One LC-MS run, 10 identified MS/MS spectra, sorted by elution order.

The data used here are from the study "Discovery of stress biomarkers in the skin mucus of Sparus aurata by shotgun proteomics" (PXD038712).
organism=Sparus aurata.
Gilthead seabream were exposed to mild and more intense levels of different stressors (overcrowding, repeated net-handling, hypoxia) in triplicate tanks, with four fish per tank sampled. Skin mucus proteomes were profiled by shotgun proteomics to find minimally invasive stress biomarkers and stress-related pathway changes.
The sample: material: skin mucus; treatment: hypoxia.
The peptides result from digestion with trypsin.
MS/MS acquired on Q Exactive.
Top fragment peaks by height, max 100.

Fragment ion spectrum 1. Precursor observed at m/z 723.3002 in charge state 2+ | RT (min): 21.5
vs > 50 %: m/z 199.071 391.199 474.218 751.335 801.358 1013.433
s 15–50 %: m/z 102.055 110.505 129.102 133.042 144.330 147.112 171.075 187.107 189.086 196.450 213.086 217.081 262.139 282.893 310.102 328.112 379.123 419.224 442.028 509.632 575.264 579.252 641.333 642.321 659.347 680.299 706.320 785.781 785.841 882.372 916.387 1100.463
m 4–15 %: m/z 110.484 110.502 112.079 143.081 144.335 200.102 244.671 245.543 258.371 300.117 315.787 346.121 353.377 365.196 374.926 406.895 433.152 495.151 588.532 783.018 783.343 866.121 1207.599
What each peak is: y1 (147.112), y2 (262.139), y4 (474.218), y5 (575.264), y7 (801.358), y8 (916.387), y9 (1013.433), y10 (1100.463), b2 (217.081), b3 (346.121), b4 (433.152), y1-H2O (129.102), y7-H2O (783.343), b2-H2O (199.071), b3-H2O (328.112), a1 (102.055), a2 (189.086), internal SPD (300.117)
Interpretation: ESESPDPETPDDK - very high, 99%
Modifications: none | Mass error: +1.2 ppm | Explained intensity: 43% | Protein: SAP domain containing ribonucleoprotein (sarnp, A0A671UZD7) | Location: 81-93 | Precursor neutral mass: 1444.586 Da

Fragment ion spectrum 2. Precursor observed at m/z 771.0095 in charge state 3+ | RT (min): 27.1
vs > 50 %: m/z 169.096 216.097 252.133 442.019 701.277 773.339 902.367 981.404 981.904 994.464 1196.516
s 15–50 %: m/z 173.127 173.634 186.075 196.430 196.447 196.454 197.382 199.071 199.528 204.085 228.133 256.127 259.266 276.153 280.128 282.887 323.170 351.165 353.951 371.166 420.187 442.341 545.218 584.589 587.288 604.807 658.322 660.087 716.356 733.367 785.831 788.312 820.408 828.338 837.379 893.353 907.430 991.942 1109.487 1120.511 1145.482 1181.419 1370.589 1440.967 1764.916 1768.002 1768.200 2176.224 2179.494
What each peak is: y2 (276.153), y6 (733.367), y7 (820.408), y8 (907.430), y9 (994.464), y10 (1109.487), y11 (1196.516), y13 (1370.589), b2 (216.097), b8 (773.339), b2-NH3 (199.071), internal PAS (256.127), internal PASSSD (545.218)
Interpretation: SQNPSSTAPASSSDSSSSLEQEK - high, 90%
Modifications: none | Mass error: -1.2 ppm | Explained intensity: 26% | Protein: SET binding factor 2 (SBF2, A0A671WT55) | Location: 1213-1235 | Precursor neutral mass: 2310.007 Da

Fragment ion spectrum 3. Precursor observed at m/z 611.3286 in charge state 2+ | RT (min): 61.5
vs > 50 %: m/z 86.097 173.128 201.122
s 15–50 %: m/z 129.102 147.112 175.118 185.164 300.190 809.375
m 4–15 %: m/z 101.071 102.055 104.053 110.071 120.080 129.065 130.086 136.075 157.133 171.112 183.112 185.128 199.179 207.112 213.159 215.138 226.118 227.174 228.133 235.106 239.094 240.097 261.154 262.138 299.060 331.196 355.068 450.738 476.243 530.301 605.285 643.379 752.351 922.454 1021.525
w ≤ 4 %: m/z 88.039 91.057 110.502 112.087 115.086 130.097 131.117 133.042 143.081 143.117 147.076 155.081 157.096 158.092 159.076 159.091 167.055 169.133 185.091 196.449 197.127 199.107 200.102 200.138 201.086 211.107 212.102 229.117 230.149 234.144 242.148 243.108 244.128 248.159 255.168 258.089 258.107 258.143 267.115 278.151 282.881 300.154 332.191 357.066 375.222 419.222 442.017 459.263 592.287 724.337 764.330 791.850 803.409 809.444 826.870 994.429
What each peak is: y1 (147.112), y2 (261.154), y3 (332.191), y4 (419.222), y5 (476.243), y6 (605.285), y7 (752.351), y8 (809.375), y9 (922.454), y10 (1021.525), b2 (201.122), b3 (300.190), y1-H2O (129.102), y1-NH3 (130.086), y2-NH3 (244.128), b2-H2O (183.112), a2 (173.128), internal IG-CO (143.117), internal SA (159.076), internal IG (171.112), internal VI-CO (185.164), internal VI (213.159), imm L/I (86.097), imm E (102.055), imm F (120.080)
Interpretation: TVVIGFEGSANK - very high, 99%
Modifications: none | Mass error: +2.1 ppm | Explained intensity: 57% | Protein: N(6)-L-threonylcarbamoyladenine synthase (OSGEP, A0A671VPK1) | Location: 25-36 | Precursor neutral mass: 1220.643 Da

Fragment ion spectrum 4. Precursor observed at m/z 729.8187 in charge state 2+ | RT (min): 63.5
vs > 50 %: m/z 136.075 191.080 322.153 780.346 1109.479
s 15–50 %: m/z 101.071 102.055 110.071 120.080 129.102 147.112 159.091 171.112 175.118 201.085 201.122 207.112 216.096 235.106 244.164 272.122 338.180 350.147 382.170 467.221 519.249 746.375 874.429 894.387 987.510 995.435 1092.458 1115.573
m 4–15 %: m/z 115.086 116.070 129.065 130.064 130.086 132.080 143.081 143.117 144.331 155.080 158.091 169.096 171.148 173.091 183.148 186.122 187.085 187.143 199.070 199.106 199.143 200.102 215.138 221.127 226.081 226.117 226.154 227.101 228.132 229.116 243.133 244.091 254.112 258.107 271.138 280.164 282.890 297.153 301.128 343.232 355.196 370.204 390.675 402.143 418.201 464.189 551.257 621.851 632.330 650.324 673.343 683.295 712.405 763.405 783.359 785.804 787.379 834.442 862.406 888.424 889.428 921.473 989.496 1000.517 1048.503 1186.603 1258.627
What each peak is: y1 (175.118), y2 (338.180), y3 (467.221), y5 (683.295), y6 (780.346), y6²⁺ (390.675), y7 (894.387), y8 (995.435), y9 (1109.479), b2 (350.147), b3 (464.189), y1-NH3 (158.091), y9-NH3 (1092.458), a2 (322.153), imm E (102.055), imm Y (136.075), imm W (159.091)
Interpretation: YWNTNPTDEYR - very high, 99%
Modifications: none | Mass error: +1.2 ppm | Explained intensity: 35% | Protein: GTPase IMAP family member 7-like (LOC115589571, A0A671UN62) | Location: 169-179 | Precursor neutral mass: 1457.623 Da
Probable second peptide in the scan: EAAAGALQNITAGDR, charge 2, m/z 729.37; its peaks: b2 (201.085), b3 (272.122), y4 (418.201), y5 (519.249), y6 (632.330), y7 (746.375), y8 (874.429), y9 (987.510), y11 (1115.573), y12 (1186.603)

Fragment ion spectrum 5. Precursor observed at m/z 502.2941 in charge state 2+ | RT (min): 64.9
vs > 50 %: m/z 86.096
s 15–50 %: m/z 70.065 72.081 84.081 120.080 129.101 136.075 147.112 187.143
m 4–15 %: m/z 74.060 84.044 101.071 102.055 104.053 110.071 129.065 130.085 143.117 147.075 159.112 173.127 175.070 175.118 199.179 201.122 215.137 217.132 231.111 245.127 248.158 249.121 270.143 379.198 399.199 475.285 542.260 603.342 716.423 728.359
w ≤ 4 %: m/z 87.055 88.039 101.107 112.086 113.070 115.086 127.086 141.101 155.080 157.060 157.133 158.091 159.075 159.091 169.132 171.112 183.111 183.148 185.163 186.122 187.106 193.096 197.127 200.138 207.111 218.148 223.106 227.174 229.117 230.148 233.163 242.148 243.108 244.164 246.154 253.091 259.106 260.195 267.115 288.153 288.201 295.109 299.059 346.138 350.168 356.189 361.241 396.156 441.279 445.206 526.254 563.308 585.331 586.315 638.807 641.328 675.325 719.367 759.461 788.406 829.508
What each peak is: y1 (147.112), y2 (248.158), y3 (361.241), y4 (475.285), y5 (603.342), y6 (716.423), y7 (829.508), b2 (175.070), b3 (288.153), y1-H2O (129.101), y1-NH3 (130.085), y2-H2O (230.148), y5-H2O (585.331), y5-NH3 (586.315), b2-H2O (157.060), b3-H2O (270.143), a2 (147.075), internal LQN (356.189), imm T (74.060), imm Q-NH3 (84.044), imm K-NH3 (84.081), imm L/I (86.096), imm N (87.055), imm Q (101.071), imm K (101.107)
Interpretation: SSLLQNITK - very high, 99%
Modifications: none | Mass error: +2.7 ppm | Explained intensity: 43% | Protein: Gasdermin Eb (GSDME, A0A671UVK0) | Location: 293-301 | Precursor neutral mass: 1002.574 Da

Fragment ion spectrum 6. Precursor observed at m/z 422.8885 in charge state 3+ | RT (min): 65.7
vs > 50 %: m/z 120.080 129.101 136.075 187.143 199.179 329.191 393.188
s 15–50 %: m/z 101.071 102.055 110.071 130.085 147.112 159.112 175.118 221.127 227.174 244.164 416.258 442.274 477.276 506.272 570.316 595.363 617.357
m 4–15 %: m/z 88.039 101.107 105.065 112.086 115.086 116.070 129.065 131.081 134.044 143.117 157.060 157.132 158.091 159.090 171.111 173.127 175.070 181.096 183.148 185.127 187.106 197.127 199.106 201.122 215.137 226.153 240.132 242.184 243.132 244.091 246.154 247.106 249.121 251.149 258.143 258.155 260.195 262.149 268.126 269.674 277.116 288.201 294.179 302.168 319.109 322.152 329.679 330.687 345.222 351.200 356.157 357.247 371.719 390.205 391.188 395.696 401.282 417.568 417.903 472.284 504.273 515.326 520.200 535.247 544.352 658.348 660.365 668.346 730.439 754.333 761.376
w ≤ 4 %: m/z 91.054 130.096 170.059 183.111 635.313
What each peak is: y1 (175.118), y2 (322.152), y3 (393.188), y4 (506.272), y5 (635.313), b2 (242.184), b6 (761.376), y1-NH3 (158.091), y2-CH4SO (258.155), y3-CH4SO (329.191), y4-CH4SO (442.274), imm K (101.107), imm E (102.055), imm R-NH3 (112.086), imm F (120.080)
Interpretation: LKFENELAM[Oxidation]R - very high, 99%
Modifications: oxidation on M9 | Mass error: -0.1 ppm | Explained intensity: 25% | Protein: Keratin, type I cytoskeletal 13-like (LOC115575999, A0A671WEC4) | Location: 186-195 | Precursor neutral mass: 1265.644 Da

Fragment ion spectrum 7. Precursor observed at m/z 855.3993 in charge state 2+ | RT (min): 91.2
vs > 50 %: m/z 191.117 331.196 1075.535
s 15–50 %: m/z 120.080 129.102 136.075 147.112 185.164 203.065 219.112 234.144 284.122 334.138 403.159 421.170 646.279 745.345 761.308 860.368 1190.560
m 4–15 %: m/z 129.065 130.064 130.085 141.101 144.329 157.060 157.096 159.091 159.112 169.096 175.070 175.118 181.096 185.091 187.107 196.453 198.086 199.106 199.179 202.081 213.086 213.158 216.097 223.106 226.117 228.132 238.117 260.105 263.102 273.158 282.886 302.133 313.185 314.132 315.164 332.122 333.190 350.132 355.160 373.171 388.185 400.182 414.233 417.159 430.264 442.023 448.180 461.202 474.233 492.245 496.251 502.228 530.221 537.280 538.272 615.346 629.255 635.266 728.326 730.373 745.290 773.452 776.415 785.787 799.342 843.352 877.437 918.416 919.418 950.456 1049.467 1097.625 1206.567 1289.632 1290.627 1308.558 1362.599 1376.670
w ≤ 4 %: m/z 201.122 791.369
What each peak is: y1 (147.112), y2 (234.144), y3 (331.196), y4 (430.264), y6 (615.346), y7 (730.373), y8 (877.437), y10 (1075.535), y10²⁺ (538.272), y11 (1190.560), y12 (1289.632), y13 (1376.670), b2 (219.112), b3 (334.138), b4 (421.170), b6 (635.266), y1-H2O (129.102), y1-NH3 (130.085), y3-H2O (313.185), b4-H2O (403.159), b5-H2O (502.228), a2 (191.117), internal PS-CO (157.096), internal SV-CO (159.112), internal SV-H2O (169.096), internal DS-CO (175.070), internal PT-H2O (181.096), internal PS (185.091), internal SV (187.107), internal PT (199.106), internal DS (203.065), internal DP (213.086), internal FD (263.102), internal DSV-H2O (284.122), internal DSV (302.133), internal DPT (314.132), internal FDS-H2O (332.122), internal FDS (350.132), internal DNAV (400.182), internal DSVD (417.159), internal FDNA (448.180), internal DPTF (461.202), internal PTFDNA (646.279), imm F (120.080), y12+i (1290.627)
Interpretation: AFDSVDPTFDNAVPSK - high, 90%
Modifications: none | Mass error: -6.1 ppm | Explained intensity: 64% | Protein: DnaJ homolog subfamily C member 2 (DNAJC2, A0A671YCL6) | Location: 153-168 | Precursor neutral mass: 1708.784 Da

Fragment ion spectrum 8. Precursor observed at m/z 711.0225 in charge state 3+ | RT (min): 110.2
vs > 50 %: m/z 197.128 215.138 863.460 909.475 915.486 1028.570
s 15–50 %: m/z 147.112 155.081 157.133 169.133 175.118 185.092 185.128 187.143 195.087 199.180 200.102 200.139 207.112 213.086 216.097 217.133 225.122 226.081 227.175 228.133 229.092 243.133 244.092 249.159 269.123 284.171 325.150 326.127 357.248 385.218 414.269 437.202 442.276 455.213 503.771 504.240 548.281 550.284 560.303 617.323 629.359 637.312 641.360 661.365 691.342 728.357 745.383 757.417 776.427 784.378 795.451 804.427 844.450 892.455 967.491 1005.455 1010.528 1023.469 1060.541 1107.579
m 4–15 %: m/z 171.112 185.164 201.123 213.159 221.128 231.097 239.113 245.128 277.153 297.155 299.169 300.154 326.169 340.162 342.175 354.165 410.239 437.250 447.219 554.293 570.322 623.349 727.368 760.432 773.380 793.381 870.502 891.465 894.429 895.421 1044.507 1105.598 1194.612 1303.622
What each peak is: y1 (147.112), y2 (284.171), y3 (385.218), y4 (548.281), y5 (661.365), y6 (760.432), y9 (1060.541), y11 (1303.622), y13²⁺ (773.380), b2 (243.133), b2-H2O (225.122), b3-H2O (354.165), b4-H2O (455.213), a2 (215.138)
Interpretation: ELETLLENEGDQVIYTHK - very high, 99%
Modifications: none | Mass error: -1.1 ppm | Explained intensity: 16% | Protein: DENN domain containing 4C (DENND4C, A0A671YX40) | Location: 1710-1727 | Precursor neutral mass: 2130.046 Da
Probable second peptide in the scan: LGGLTQAPGNPVLAVQINQDK, charge 3, m/z 711.73; its peaks: b2 (171.112), b3 (228.133), y4 (504.240), b6 (570.322), y5 (617.323), b7 (641.360), y6 (745.383), y7 (844.450), b10 (909.475), y8 (915.486), y9 (1028.570), b12 (1105.598)

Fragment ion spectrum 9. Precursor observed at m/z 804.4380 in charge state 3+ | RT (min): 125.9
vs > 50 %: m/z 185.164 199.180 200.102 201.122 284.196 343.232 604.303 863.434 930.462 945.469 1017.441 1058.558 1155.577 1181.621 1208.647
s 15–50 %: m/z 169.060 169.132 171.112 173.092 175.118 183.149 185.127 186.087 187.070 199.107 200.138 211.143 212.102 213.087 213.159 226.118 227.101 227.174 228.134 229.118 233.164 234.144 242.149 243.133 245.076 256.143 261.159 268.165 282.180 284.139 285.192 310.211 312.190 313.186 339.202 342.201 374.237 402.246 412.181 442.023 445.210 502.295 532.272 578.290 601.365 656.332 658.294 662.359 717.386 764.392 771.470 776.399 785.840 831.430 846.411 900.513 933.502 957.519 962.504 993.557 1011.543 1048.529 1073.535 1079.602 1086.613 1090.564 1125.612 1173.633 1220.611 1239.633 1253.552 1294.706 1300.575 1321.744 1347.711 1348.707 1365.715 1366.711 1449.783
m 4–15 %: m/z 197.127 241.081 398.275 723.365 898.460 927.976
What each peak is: y5 (662.359), y6 (776.399), y7 (863.434), y8 (962.504), y9 (1090.564), b2 (229.118), b3 (342.201), b9 (1079.602), b10 (1208.647), b11 (1321.744), b12 (1449.783), y7-NH3 (846.411), y8-NH3 (945.469), y9-NH3 (1073.535), a2 (201.122)
Interpretation: DILLRPELEEIQVSNPDRFK - high, 90%
Modifications: none | Mass error: +2.7 ppm | Explained intensity: 22% | Protein: NADH-cytochrome b5 reductase (CYB5R3, A0A671XFI9) | Location: 236-255 | Precursor neutral mass: 2410.292 Da

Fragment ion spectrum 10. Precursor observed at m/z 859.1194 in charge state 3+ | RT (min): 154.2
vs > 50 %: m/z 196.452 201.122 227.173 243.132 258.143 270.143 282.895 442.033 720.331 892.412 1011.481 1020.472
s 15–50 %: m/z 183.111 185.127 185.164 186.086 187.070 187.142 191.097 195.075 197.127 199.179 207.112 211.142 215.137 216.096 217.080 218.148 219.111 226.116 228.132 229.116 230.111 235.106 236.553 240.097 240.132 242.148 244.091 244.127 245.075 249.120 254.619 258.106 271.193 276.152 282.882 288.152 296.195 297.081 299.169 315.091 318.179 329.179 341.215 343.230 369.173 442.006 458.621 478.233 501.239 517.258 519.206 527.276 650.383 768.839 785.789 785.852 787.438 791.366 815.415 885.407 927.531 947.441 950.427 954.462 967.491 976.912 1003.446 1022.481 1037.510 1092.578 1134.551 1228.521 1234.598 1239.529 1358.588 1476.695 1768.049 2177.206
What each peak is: y2 (276.152), y4 (478.233), y6 (720.331), y7 (791.366), y8 (892.412), y9 (1020.472), y11 (1234.598), y13 (1476.695), b3 (288.152), y2-H2O (258.143), y3-H2O (329.179), y9-NH3 (1003.446), b3-H2O (270.143), b6-H2O (527.276)
Interpretation: SSILGSLLSQLNQTLQTANQMAEK - high, 90%
Modifications: none | Mass error: +1.6 ppm | Explained intensity: 20% | Protein: N-alpha-acetyltransferase 25, NatB auxiliary subunit (NAA25, A0A671UG68) | Location: 725-748 | Precursor neutral mass: 2574.336 Da